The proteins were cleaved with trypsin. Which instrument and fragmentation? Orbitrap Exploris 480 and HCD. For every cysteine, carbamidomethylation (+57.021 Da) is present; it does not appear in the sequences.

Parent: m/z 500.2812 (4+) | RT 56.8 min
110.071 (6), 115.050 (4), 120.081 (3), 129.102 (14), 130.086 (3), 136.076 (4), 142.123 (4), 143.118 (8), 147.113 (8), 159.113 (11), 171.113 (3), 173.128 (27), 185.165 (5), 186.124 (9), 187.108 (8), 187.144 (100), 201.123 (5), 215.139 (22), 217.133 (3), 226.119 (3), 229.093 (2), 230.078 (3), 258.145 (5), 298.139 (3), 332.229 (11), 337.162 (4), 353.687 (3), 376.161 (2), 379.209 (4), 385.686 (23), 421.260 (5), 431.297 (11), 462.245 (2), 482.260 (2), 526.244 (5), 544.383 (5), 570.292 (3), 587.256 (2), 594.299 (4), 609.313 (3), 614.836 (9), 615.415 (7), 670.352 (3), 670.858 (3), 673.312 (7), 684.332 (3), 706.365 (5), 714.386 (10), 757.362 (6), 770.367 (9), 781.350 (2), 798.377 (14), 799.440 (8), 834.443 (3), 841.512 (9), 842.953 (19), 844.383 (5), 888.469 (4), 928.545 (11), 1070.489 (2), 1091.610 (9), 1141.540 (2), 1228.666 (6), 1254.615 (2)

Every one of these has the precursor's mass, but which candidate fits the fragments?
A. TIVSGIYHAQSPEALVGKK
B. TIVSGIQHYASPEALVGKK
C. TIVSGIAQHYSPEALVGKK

C
The b and y ions that match come to 12 for A, 12 for B and 15 for C.

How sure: 0.99
Peak labels:
imm(H)	110.071
y(1)-H2O+	129.102
y(1)-NH3+	130.086
imm(Y)	136.076
internal GI-CO	143.118
y(1)+	147.113
internal VS-CO	159.113
internal GI	171.113
internal GK	186.124
internal VS	187.108
a(2)+	187.144
b(2)+	215.139
internal SGI	258.145
internal PEA	298.139
y(3)+	332.229
internal AQH	337.162
y(8)++	421.260
y(4)+	431.297
y(5)+	544.383
b(11)-H2O++	570.292
y(11)++	614.836
y(6)+	615.415
y(12)-NH3++	670.352
y(12)-NH3++ isotope	670.858
y(13)++	714.386
y(15)++	799.440
y(16)-NH3++	834.443
y(8)+	841.512
y(16)++	842.953
y(9)+	928.545
y(10)+	1091.610
y(11)+	1228.666
Another precursor seems to contribute: GGDPFM[Oxidation]FGR [z=2] - b(2)+ 115.050, b(3)+ 230.078, y(3)+ 379.209, y(4)+ 526.244, y(5)+ 673.312, y(6)+ 770.367